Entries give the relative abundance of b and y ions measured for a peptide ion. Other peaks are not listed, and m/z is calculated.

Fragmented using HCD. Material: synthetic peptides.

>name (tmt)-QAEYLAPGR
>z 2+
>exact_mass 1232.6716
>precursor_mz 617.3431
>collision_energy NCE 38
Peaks
175.119 / 71 y1,
232.140 / 5 y2,
329.193 / 61 y3,
358.229 / 72 b1,
400.230 / 24 y4,
429.266 / 27 b2,
513.314 / 16 y5,
558.308 / 79 b3,
676.378 / 56 y6,
721.372 / 100 b4,
805.420 / 21 y7,
834.456 / 88 b5,
876.457 / 64 y8,
905.493 / 80 b6

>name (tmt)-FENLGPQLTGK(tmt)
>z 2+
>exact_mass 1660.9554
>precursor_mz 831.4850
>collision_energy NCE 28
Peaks
376.276 / 43 y1,
377.239 / 38 b1,
433.297 / 36 y2,
506.281 / 43 b2,
534.345 / 49 y3,
620.324 / 47 b3,
647.429 / 24 y4,
733.408 / 83 b4,
790.430 / 53 b5,
872.540 / 64 y6,
929.562 / 100 y7,
1015.541 / 15 b7,
1042.646 / 28 y8,
1128.625 / 21 b8,
1156.689 / 25 y9,
1229.673 / 14 b9,
1285.731 / 17 y10

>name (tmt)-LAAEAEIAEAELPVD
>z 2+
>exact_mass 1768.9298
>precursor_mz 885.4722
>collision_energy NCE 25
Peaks
233.113 / 3 y2,
330.166 / 100 y3,
443.250 / 11 y4,
814.451 / 11 b6,
927.535 / 18 b7,
998.572 / 16 b8,
1127.615 / 14 b9,
1198.652 / 9 b10,
1327.694 / 31 b11,
1440.778 / 47 b12

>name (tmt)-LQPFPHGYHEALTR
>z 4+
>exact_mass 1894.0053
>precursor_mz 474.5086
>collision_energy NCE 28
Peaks
175.119 / 7 y1,
276.167 / 4 y2,
343.254 / 8 b1,
361.849 / 1 y9+++,
363.698 / 2 y6++,
389.251 / 6 y3,
394.200 / 8 y10+++,
436.235 / 4 b9+++,
471.313 / 100 b2,
473.741 / 8 y8++,
475.574 / 2 y12+++,
479.249 / 5 b10+++,
502.928 / 2 b11+++,
503.787 / 5 b7++,
542.270 / 34 y9++,
585.319 / 5 b8++,
589.330 / 9 y5,
590.797 / 49 y10++,
653.848 / 4 b9++,
664.331 / 2 y11++,
712.857 / 2 y12++,
715.434 / 8 b4,
726.389 / 4 y6,
889.453 / 2 y7,
946.474 / 14 y8

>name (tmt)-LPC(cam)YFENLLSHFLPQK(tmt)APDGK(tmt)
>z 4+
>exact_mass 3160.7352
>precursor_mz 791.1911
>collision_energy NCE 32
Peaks
343.254 / 20 b1,
433.297 / 20 y2,
566.003 / 16 y11+++,
595.014 / 12 y12+++,
600.338 / 4 b3,
632.708 / 4 y13+++,
645.377 / 20 y4,
649.895 / 100 y8++,
706.437 / 44 y9++,
708.417 / 4 y15+++,
716.414 / 4 y5,
763.401 / 16 b4,
779.971 / 40 y10++,
802.411 / 12 b11++,
816.117 / 4 b16+++,
839.796 / 12 b17+++,
848.501 / 28 y11++,
875.945 / 20 b12++,
892.017 / 44 y12++,
910.469 / 16 b5,
932.487 / 20 b13++,
940.503 / 24 y20+++,
948.559 / 20 y13++,
1039.512 / 8 b6,
1153.555 / 16 b7,
1266.639 / 8 b8,
1298.783 / 8 y8,
1379.723 / 8 b9,
1466.755 / 8 b10

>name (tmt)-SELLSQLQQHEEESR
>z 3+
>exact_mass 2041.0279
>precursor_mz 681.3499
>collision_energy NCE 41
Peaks
175.119 / 17 y1,
262.151 / 35 y2,
317.202 / 7 b1,
391.194 / 11 y3,
393.672 / 9 y6++,
446.245 / 58 b2,
520.236 / 21 y4,
559.329 / 100 b3,
649.279 / 29 y5,
672.413 / 58 b4,
759.445 / 32 b5,
786.338 / 30 y6,
887.504 / 30 b6,
914.396 / 14 y7,
1000.588 / 7 b7,
1042.455 / 12 y8,
1128.646 / 3 b8,
1155.539 / 7 y9,
1256.705 / 1 b9,
1283.597 / 2 y10,
1370.630 / 3 y11